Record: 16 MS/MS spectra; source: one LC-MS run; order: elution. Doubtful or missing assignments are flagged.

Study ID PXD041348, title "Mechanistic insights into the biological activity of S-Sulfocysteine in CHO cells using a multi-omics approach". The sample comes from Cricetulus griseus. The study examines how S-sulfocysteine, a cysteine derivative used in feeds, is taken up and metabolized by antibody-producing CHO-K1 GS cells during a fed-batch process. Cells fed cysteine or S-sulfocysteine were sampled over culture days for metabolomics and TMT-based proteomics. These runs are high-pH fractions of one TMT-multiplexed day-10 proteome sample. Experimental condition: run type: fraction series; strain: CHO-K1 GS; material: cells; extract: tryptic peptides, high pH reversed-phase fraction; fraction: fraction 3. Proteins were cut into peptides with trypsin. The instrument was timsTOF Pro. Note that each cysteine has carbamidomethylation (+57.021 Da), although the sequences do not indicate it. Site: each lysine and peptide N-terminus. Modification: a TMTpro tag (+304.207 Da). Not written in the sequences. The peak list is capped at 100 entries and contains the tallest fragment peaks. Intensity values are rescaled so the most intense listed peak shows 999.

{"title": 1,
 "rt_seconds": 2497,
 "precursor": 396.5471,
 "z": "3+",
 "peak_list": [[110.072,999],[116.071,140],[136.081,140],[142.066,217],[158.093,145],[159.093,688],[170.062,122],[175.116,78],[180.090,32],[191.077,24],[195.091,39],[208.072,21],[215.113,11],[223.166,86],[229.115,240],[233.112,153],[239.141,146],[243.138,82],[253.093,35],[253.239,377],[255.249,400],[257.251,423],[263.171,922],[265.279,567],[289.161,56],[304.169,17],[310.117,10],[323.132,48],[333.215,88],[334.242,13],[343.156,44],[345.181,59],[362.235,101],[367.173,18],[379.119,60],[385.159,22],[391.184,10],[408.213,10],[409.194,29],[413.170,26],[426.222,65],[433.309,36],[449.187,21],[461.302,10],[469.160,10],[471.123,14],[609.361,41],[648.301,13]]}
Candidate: GVWDHGGR [very likely]
Monoisotopic mass: 1186.6168 Da; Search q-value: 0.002
Fragment ions: imm(H) (110.072), y1-NH3 (158.093), imm(W) (159.093), y1 (175.116), y2-NH3 (215.113), y3 (289.161), a1 (334.242), b1 (362.235), y4-NH3 (409.194), y4 (426.222), a2 (433.309), b2 (461.302)

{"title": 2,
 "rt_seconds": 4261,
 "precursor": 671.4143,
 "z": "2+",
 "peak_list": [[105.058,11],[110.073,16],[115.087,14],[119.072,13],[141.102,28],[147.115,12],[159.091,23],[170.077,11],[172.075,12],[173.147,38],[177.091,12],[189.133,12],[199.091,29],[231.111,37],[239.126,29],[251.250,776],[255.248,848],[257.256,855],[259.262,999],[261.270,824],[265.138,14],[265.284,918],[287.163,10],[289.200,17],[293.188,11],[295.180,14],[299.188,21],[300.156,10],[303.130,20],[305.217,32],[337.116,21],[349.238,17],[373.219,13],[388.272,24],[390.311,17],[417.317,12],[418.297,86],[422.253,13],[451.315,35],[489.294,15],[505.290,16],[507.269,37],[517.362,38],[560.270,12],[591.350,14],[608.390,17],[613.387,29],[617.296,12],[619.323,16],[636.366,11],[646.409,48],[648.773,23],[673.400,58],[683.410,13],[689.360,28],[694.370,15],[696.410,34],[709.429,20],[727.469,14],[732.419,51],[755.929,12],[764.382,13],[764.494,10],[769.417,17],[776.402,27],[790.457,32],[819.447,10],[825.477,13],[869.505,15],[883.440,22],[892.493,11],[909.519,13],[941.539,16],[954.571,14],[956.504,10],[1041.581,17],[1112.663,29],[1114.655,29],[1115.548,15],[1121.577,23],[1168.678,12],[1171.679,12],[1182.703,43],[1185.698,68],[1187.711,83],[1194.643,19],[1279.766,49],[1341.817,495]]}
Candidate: LVESGTK [very likely]
Monoisotopic mass: 1340.8161 Da; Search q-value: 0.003; Source protein: Engulfment and cell motility 2 (Elmo2, A0A8C2LIT4); Organism: Cricetulus griseus
Fragment ions: a1 (390.311), b1 (418.297), y1 (451.315), b2 (517.362), b3 (646.409), y4 (696.410), b5 (790.457), y5 (825.477), p (1341.817)

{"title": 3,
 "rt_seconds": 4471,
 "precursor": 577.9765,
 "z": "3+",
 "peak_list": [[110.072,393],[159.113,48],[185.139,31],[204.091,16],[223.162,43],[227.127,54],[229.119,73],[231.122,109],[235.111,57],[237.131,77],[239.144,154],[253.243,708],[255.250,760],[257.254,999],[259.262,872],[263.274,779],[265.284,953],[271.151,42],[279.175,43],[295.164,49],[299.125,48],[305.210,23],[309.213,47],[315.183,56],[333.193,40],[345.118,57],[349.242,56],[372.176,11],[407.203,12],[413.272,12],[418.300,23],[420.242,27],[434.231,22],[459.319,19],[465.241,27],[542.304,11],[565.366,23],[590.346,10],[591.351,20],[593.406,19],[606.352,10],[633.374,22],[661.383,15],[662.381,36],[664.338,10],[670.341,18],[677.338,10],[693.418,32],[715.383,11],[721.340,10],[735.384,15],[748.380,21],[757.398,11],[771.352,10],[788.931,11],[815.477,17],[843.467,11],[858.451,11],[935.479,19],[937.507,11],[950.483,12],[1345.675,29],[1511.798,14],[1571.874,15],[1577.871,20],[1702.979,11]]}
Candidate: DLGAHSVLAASCAR [very likely]
Monoisotopic mass: 1730.9058 Da; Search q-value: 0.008; Source protein: Protein THEM6 (Them6, G3I916); Organism: Cricetulus griseus
Fragment ions: imm(H) (110.072), b1 (420.242), b6-H2O++ (434.231), b3 (590.346), b4 (661.383), y7 (748.380)

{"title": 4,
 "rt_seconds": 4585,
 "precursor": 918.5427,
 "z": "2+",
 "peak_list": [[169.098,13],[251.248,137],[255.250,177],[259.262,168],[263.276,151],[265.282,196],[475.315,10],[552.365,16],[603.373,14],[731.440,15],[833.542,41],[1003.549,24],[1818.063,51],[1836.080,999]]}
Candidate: AVQQNGTPAITK [very likely]
Monoisotopic mass: 1835.0762 Da; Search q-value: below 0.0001; Source protein: Elongation of very long chain fatty acids protein 1 (Elovl1, G3HFH1); Organism: Cricetulus griseus
Fragment ions: b2 (475.315), y2 (552.365), b3 (603.373), b4 (731.440), y5 (833.542), b7 (1003.549), p (1836.080)

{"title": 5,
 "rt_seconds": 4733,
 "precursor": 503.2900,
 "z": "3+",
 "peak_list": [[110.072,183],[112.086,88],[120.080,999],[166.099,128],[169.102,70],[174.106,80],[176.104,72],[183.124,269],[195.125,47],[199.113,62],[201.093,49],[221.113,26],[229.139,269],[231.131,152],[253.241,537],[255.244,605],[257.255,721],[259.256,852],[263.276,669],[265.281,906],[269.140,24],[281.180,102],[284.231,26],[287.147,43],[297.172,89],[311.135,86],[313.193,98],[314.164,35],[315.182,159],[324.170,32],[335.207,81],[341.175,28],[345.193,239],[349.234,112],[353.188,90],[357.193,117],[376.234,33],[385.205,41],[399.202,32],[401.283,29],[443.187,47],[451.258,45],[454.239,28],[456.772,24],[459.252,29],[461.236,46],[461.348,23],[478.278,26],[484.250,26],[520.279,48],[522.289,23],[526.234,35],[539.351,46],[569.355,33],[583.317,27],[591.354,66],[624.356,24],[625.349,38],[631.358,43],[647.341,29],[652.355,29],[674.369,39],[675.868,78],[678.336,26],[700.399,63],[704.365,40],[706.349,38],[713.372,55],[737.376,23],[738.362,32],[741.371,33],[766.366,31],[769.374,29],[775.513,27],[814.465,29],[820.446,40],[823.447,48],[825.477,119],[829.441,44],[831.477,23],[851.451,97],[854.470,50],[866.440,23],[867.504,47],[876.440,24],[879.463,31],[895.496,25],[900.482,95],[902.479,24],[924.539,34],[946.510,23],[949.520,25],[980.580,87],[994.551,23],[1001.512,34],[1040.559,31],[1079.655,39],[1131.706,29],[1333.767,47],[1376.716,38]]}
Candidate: FRAESIVPER [very likely]
Monoisotopic mass: 1506.8479 Da; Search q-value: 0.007; Source protein: Diphosphomevalonate decarboxylase (Mvd, G3GRT8); Organism: Cricetulus griseus
Fragment ions: imm(R-NH3) (112.086), imm(F) (120.080), y9-NH3++ (520.279), b2-NH3 (591.354), y6 (700.399), y7 (829.441), a5 (867.504), b5 (895.496), y8 (900.482)

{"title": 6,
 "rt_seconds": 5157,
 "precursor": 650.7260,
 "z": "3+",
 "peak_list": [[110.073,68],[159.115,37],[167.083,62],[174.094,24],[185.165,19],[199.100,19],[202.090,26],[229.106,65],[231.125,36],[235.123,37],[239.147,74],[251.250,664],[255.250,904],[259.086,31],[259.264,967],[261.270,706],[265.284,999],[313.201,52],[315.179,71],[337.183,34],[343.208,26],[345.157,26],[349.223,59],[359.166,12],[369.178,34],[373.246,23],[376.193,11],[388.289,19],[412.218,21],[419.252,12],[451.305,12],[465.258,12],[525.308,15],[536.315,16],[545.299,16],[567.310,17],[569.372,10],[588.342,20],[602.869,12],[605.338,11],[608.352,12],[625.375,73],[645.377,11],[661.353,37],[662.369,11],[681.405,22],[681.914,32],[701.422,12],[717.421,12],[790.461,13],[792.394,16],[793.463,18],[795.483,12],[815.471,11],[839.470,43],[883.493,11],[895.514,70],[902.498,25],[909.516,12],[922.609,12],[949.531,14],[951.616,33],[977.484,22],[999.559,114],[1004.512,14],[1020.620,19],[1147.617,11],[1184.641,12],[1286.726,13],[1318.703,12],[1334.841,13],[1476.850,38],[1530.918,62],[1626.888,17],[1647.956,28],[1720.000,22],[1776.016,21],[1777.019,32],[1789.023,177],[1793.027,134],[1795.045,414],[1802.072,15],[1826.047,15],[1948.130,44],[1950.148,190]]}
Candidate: DVKPSNILVNSR [very likely]
Monoisotopic mass: 1949.1555 Da; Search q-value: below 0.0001
Fragment ions: y3-NH3 (359.166), y3 (376.193), y5 (588.342), b6++ (625.375), b7++ (681.914), y6 (701.422), y7 (815.471), y8 (902.498), b3 (951.616), y9 (999.559), y11 (1530.918), b11 (1776.016), b11 13C (1777.019), p (1950.148)

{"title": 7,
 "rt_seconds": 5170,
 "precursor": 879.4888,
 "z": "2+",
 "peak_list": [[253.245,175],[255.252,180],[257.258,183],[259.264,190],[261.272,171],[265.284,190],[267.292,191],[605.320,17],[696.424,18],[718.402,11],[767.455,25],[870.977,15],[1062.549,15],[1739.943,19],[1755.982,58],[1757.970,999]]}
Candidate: NADLCIASGTK [very likely]
Monoisotopic mass: 1756.9639 Da; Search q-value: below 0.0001; Source protein: Recombining binding protein suppressor of hairless (Rbpj, A0A8C2M9S4); Organism: Cricetulus griseus
Fragment ions: b3 (605.320), y4 (696.424), b4 (718.402), y5 (767.455), p-NH3++ (870.977), b7 (1062.549), p (1757.970)

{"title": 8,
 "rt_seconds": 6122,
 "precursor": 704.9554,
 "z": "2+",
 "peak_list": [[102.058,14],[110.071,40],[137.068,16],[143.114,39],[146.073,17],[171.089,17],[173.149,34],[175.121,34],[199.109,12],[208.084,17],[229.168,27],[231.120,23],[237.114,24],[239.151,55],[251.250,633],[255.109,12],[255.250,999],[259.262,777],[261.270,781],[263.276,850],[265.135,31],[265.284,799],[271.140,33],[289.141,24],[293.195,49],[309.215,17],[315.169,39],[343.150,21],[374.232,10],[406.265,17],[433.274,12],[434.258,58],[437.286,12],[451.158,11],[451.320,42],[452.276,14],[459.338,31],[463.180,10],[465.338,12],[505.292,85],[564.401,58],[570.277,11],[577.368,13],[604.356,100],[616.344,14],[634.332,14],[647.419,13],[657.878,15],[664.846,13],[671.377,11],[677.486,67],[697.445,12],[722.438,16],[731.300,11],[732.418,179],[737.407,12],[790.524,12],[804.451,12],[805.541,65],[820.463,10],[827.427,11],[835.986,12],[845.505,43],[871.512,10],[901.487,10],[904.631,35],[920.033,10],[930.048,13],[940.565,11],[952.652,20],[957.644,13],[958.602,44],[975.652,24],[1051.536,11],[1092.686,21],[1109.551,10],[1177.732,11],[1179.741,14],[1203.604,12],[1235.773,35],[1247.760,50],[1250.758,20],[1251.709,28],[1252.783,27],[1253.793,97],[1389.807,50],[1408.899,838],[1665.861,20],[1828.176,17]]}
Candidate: EAVQLLK [very likely]
Monoisotopic mass: 1407.8946 Da; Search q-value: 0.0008
Fragment ions: a1 (406.265), b1 (434.258), y1 (451.320), b2 (505.292), y2 (564.401), b3 (604.356), y3 (677.486), b4 (732.418), y4 (805.541), b5 (845.505), y5 (904.631), b6-H2O (940.565), b6 (958.602), y6 (975.652), p (1408.899)

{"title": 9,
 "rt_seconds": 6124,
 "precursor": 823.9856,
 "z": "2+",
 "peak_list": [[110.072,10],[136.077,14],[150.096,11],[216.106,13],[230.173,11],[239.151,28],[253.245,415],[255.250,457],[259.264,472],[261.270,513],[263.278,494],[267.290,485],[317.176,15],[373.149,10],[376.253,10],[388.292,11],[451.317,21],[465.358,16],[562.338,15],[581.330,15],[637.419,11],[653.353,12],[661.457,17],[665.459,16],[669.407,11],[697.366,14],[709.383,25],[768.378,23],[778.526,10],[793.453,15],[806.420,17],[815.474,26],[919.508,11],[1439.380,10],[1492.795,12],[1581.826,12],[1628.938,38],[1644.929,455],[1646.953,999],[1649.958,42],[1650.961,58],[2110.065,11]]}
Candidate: ANYDTLTLK [very likely]
Monoisotopic mass: 1645.9536 Da; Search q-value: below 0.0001
Fragment ions: imm(Y) (136.077), b1 (376.253), y1 (451.317), b3 (653.353), y3 (665.459), b4 (768.378), y4 (778.526), p-NH3++ (815.474), p (1646.953)

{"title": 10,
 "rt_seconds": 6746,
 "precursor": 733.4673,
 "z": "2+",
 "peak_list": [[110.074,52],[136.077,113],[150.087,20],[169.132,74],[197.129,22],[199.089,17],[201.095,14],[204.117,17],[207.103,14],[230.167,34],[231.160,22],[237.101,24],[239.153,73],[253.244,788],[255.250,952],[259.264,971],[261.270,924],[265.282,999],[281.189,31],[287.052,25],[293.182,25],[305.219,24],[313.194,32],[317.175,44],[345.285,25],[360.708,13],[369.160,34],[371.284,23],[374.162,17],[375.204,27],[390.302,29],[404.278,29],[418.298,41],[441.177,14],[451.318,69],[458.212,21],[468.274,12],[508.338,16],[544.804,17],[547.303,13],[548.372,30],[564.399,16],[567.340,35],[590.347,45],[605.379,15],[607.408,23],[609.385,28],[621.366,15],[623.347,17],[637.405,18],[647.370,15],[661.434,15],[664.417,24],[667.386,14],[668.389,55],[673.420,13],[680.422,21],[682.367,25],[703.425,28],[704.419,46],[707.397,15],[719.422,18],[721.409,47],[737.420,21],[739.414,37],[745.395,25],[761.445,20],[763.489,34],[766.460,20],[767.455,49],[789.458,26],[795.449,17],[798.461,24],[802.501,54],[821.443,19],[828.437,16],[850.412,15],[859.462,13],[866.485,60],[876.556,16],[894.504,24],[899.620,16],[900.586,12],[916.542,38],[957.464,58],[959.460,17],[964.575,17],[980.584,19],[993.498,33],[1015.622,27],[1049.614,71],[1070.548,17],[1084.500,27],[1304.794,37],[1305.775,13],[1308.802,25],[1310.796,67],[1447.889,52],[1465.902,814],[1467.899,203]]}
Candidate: GLDLVNVK [very likely]
Monoisotopic mass: 1464.9161 Da; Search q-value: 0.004
Fragment ions: y1 (451.318), b3 (590.347), b4 (703.425), y4 (763.489), b5 (802.501), b6 (916.542), b7 (1015.622)

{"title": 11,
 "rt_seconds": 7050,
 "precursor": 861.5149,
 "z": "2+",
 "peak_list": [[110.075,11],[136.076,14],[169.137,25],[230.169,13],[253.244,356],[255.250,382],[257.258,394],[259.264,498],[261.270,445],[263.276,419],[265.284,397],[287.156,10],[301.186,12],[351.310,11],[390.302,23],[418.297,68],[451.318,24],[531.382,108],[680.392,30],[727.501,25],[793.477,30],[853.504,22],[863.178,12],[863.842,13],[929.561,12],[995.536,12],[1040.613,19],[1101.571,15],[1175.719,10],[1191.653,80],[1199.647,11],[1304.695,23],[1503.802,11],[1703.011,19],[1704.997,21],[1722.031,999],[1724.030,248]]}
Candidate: LIPVSDINDK [very likely]
Monoisotopic mass: 1721.0220 Da; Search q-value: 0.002
Fragment ions: a1 (390.302), b1 (418.297), y1 (451.318), b2 (531.382), y3 (680.392), b4 (727.501), y4 (793.477), b6 (929.561), y6 (995.536), y8 (1191.653), p (1722.031)

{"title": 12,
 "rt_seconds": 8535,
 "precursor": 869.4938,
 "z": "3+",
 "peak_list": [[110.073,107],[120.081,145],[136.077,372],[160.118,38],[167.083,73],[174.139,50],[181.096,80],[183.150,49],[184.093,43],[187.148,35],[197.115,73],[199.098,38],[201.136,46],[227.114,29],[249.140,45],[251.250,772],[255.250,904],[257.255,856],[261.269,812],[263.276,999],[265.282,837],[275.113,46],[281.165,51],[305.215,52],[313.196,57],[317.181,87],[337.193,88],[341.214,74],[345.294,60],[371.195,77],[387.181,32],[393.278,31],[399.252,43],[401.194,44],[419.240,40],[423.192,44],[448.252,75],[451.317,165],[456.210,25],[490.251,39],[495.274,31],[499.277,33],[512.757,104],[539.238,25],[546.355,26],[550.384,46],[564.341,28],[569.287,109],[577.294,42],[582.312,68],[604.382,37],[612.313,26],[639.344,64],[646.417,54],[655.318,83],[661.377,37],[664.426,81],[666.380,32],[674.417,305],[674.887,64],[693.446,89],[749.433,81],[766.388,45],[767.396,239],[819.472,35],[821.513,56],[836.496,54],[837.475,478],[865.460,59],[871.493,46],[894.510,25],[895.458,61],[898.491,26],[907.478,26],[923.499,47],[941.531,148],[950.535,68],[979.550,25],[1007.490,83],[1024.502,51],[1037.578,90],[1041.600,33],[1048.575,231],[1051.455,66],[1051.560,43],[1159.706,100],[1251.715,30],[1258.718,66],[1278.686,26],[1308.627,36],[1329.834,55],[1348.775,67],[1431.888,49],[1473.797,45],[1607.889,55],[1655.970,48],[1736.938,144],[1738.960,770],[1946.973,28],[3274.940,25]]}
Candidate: QLQYPNPLPTLSGAELEK [near certain]
Monoisotopic mass: 2605.4612 Da; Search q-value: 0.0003
Fragment ions: imm(Y) (136.077), intact tag (305.215), y1 (451.317), b2 (546.355), a3 (646.417), y10-NH3++ (666.380), b3 (674.417), y10++ (674.887), y3 (693.446), b4-H2O (819.472), b4 (837.475), y6 (950.535), y7 (1037.578), b6 (1048.575), y9 (1251.715), b8 (1258.718), y10 (1348.775)

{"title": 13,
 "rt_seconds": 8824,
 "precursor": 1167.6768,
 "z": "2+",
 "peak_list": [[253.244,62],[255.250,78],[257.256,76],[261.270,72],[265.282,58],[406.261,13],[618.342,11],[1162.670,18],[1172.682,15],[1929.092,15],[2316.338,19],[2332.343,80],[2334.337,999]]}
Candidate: TPDLSIQLPSADLEVK [toss-up]
Fragment ions: b1 (406.261), b3 (618.342), y8 (1162.670), b8 (1172.682), y15 (1929.092), p (2334.337)

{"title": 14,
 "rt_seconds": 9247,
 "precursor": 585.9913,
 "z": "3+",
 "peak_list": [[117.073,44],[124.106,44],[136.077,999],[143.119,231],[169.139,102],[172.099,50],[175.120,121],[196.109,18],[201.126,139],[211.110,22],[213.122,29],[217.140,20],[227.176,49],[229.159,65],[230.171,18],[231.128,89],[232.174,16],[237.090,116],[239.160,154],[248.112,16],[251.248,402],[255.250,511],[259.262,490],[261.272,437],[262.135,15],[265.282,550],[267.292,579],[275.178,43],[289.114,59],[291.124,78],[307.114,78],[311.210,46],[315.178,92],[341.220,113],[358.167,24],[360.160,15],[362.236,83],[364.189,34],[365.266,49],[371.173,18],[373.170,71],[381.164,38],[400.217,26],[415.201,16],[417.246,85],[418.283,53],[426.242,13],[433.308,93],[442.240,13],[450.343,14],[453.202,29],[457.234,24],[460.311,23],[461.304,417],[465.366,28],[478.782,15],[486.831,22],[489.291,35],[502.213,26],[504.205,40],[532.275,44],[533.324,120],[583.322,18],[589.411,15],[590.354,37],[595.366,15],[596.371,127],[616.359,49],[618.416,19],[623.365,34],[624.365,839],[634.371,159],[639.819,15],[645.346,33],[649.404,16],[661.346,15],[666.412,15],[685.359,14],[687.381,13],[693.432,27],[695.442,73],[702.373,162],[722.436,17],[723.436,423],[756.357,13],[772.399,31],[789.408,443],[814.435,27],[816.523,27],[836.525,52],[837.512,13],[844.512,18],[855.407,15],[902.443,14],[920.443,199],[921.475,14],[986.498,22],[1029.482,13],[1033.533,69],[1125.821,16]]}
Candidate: GVYVLMSGLDLER [near certain]
Monoisotopic mass: 1754.9561 Da; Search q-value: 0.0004; Source protein: Isovaleryl-CoA dehydrogenase, mitochondrial (Ivd, A0A9J7G720); Organism: Cricetulus griseus
Fragment ions: imm(Y) (136.077), y1 (175.120), b1 (362.236), internal SGLD (373.170), y3-NH3 (400.217), y3 (417.246), a2 (433.308), b2 (461.304), y4 (532.275), a3 (596.371), b3 (624.365), y11-NH3++ (639.819), y5 (645.346), y6-NH3 (685.359), a4 (695.442), y6 (702.373), b4 (723.436), y7-NH3 (772.399), y7 (789.408), b5 (836.525), y8-H2O (902.443), y8 (920.443), y9 (1033.533)

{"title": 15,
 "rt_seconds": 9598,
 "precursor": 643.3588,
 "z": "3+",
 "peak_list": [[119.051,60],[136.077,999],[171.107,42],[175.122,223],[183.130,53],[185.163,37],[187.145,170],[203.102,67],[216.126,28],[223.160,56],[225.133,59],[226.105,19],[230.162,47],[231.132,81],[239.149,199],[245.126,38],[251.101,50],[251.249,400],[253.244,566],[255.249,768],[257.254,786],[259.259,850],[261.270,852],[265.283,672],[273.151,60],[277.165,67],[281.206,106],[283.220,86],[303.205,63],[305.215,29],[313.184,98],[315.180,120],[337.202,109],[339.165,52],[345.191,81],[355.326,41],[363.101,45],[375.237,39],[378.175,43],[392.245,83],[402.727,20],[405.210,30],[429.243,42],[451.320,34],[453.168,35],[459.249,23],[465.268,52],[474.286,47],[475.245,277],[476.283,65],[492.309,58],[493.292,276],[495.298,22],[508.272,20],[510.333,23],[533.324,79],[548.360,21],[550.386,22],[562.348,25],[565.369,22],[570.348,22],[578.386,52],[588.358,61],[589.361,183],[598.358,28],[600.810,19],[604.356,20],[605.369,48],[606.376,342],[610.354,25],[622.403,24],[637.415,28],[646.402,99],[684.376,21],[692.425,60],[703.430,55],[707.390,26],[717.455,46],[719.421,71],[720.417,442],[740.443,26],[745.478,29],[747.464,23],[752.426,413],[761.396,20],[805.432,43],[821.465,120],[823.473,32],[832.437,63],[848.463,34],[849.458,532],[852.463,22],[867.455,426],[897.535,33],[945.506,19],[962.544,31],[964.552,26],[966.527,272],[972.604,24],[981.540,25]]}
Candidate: STLNELVDYITISR [near certain]
Monoisotopic mass: 1927.0587 Da; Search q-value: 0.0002; Source protein: Serine/threonine-protein phosphatase 2A 56 kDa regulatory subunit (Ppp2r5e, G3H4Y5); Organism: Cricetulus griseus
Fragment ions: imm(Y) (136.077), y2-NH3 (245.126), intact tag (305.215), y3 (375.237), b1 (392.245), y4-NH3 (459.249), y8-NH3++ (475.245), y4 (476.283), b2 (493.292), a3 (578.386), b3-H2O (588.358), y5 (589.361), b3 (606.376), a4 (692.425), b4 (720.417), y6 (752.426), a5 (821.465), b5-NH3 (832.437), b5 (849.458), y7 (867.455), b6-NH3 (945.506), b6 (962.544), y8 (966.527)

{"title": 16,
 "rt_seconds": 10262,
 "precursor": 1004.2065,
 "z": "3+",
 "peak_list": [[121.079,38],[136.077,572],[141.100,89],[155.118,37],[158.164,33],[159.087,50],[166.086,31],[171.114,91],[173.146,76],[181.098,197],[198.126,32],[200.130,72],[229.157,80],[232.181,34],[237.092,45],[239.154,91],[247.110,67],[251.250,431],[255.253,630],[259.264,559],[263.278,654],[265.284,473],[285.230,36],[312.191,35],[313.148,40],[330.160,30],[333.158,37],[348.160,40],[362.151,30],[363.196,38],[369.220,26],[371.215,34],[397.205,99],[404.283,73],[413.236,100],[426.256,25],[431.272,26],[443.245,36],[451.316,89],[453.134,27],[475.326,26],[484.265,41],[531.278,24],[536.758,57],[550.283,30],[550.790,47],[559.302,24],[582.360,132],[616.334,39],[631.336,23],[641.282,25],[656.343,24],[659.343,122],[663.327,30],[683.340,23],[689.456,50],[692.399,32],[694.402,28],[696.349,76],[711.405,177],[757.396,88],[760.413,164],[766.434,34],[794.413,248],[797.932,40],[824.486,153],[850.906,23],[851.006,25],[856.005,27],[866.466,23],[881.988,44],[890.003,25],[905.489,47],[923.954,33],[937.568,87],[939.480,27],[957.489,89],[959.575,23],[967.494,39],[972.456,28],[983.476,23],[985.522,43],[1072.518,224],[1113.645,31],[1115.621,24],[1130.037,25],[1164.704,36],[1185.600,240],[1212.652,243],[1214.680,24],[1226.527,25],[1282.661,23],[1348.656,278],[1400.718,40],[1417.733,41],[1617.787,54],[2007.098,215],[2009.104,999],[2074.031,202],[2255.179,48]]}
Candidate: VPSGDPQNISDVDAFNLLLEMK [very likely]
Monoisotopic mass: 3009.5978 Da; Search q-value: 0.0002; Source protein: TraB domain containing (Trabd, G3I2V0); Organism: Cricetulus griseus
Fragment ions: b1 (404.283), y1 (451.316), y2 (582.360), y3 (711.405), b5 (760.413), y4 (824.486), y5 (937.568), b7 (985.522), y7 (1164.704), b9 (1212.652), b10-NH3 (1282.661), b17 (2074.031)